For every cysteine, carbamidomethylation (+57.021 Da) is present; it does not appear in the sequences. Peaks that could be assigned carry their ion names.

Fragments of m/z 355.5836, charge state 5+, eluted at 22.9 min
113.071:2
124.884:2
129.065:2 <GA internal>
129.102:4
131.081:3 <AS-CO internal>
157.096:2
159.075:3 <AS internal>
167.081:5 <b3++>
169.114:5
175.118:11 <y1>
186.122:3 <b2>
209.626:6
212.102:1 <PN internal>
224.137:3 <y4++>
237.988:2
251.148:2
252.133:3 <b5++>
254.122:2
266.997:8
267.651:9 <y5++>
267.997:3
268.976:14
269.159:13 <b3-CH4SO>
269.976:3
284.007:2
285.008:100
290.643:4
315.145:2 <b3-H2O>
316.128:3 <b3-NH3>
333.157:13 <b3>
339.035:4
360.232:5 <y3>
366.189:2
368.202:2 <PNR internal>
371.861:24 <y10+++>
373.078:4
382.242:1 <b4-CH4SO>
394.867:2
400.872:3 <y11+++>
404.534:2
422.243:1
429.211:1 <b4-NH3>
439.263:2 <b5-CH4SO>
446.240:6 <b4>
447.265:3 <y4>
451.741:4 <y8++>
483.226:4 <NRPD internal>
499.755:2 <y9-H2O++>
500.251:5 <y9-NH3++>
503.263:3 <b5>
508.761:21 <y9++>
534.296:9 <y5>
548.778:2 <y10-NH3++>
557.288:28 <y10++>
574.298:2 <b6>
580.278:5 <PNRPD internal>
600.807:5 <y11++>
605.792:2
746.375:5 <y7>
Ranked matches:
- KGM(ox)LGASPNRPDSSGKR, confident, 99%
Chemical formula: C71H124N26O25S | Precursor error: -7.6 ppm | Protein match: Protein FAM219B (FAM219B, Q5XKK7) | Position in protein: 85-101 | Residues whose order the peaks leave open: K1-G2, P11-D12, G15-K16

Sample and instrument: Taxon: Homo sapiens. Cleaved with trypsin. The data were collected using HCD fragmentation.